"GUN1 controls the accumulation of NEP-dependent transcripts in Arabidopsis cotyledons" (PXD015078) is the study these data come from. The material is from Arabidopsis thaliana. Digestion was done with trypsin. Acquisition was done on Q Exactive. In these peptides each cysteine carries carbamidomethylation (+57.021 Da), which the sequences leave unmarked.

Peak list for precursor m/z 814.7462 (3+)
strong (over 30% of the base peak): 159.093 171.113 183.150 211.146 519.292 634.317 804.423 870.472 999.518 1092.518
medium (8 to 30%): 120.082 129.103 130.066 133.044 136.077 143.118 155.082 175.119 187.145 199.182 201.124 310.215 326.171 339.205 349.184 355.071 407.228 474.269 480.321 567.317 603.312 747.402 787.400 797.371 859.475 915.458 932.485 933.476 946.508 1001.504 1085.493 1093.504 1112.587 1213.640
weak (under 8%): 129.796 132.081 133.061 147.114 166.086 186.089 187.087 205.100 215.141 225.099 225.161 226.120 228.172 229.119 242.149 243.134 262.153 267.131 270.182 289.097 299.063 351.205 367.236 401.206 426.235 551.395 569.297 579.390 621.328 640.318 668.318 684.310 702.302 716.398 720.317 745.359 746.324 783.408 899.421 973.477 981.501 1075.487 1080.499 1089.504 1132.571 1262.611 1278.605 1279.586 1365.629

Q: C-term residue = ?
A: R (arginine).

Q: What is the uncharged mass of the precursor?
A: 2441.217 Da, which is the difference m/z − 1.00728 multiplied by 3.

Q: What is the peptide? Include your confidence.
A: LDPLQSFGDGQATLEGPIEEVAR
Match probability: 0.99
Not ruled out: none found

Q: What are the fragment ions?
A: 120.082 [Imm-F], 175.119 [y1], 201.124 [a2], 229.119 [b2], 326.171 [b3], 339.205 [internal-PLQ], 401.206 [internal-TLEG], 407.228 [y7^2], 426.235 [internal-PLQS], 474.269 [y4], 567.317 [b5], 603.312 [y5], 716.398 [y6], 783.408 [b7-18], 870.472 [y8], 973.477 [b9], 981.501 [y9-18], 999.518 [y9], 1112.587 [y10], 1213.640 [y11]

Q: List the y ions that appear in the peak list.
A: y1, y4, y5, y6, y7, y8, y9, y10 and y11.